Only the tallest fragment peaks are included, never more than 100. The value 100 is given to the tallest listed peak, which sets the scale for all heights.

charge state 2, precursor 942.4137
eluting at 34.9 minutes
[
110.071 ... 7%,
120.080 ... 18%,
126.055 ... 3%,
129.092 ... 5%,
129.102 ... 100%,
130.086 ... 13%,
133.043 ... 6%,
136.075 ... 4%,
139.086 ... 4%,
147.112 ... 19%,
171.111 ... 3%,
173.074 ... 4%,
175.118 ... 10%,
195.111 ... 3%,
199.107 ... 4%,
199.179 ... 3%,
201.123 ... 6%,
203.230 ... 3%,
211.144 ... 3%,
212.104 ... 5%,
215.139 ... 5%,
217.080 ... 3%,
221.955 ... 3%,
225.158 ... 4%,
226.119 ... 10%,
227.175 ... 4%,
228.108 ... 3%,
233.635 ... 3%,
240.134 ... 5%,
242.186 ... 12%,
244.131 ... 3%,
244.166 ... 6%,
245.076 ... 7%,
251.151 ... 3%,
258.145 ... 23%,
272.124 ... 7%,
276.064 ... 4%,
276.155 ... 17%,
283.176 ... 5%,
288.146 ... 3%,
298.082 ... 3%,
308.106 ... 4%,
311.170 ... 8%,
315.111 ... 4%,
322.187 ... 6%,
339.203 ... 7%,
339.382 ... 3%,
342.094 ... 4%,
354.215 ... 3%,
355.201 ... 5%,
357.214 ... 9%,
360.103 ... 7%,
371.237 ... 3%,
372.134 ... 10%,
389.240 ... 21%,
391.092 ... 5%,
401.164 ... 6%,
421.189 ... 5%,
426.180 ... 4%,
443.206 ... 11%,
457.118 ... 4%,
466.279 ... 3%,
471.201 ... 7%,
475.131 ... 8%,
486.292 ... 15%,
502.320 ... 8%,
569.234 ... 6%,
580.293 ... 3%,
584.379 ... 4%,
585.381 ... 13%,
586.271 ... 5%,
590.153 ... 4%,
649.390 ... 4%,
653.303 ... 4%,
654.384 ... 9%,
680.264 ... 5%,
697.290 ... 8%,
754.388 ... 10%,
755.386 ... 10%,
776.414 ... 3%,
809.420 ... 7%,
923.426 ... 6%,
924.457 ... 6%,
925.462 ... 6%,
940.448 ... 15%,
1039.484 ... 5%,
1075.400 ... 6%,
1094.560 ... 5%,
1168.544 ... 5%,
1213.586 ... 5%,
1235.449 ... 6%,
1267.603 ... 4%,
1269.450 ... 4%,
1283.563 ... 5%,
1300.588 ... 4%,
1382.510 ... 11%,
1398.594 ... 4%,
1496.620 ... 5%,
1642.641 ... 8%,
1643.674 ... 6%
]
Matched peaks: y1 = 147.112; y2 = 276.155; y3 = 389.240; y4 = 502.320; y5 = 649.390; y6 = 809.420; y7 = 924.457; y8 = 1039.484; y10 = 1283.563; y11 = 1398.594; y13 = 1642.641; b2 = 242.186; b3 = 357.214; b9 = 1075.400; b10 = 1235.449; b11 = 1382.510; y1-18 = 129.102; y1-17 = 130.086; y2-18 = 258.145; b2-17 = 225.158; b3-18 = 339.203; DED-18 internal = 342.094; DED internal = 360.103; DDC[+57.0215] internal = 391.092; C[+57.0215]FI internal = 421.189; DEDD internal = 475.131; F immonium = 120.080; C(cam) immonium = 133.043; y7+i = 925.462
Rank 1: LKDEDDEDDC[+57.0215]FILEK
Estimated confidence: 99%
Molecular formula: C79H122N18O33S
Monoisotopic mass: 1882.8142 Da
Cleavages seen: 12 of 14
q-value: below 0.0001
Protein's organism: Homo sapiens
Observed mass: 1882.813 Da

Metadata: Species of origin: Homo sapiens. Protease: trypsin. The instrument was Orbitrap Fusion Lumos, and the fragmentation method was HCD.